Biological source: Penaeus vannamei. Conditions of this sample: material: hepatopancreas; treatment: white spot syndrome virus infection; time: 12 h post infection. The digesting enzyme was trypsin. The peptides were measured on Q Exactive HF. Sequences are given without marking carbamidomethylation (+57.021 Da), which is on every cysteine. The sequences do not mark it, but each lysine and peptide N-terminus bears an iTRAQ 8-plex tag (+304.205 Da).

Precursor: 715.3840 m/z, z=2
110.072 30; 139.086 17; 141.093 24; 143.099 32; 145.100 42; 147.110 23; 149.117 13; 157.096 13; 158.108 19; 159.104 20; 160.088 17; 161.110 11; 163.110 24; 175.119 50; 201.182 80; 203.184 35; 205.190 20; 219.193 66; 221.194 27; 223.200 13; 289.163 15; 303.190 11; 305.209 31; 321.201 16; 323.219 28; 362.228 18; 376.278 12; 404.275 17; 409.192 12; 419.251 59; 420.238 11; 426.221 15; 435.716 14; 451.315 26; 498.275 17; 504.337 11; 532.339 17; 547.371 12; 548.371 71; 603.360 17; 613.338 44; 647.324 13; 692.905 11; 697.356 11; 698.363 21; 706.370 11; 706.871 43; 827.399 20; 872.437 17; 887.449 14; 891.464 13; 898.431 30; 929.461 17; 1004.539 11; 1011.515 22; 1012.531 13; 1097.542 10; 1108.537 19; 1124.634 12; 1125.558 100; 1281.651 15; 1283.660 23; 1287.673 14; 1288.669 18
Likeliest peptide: NLACQLHNR
Confidence: confident, 99%
Formula: C52[13C]7H100N21[15N]O17S; Monoisotopic mass: 1428.7563 Da; Error: -2.0 ppm; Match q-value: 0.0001; Neutral mass: 1428.753 Da; Termini: one end was not made by the enzyme; Residues whose order the peaks leave open: C4-Q5
Assignments: Imm-H at 110.072, y1 at 175.119, y2 at 289.163, y3-NH3 at 409.192, b1 at 419.251, y3 at 426.221, b2 at 532.339, prec-NH3++ at 706.871, y6 at 827.399, b5 at 891.464, y7 at 898.431, b6 at 1004.539, y8 at 1011.515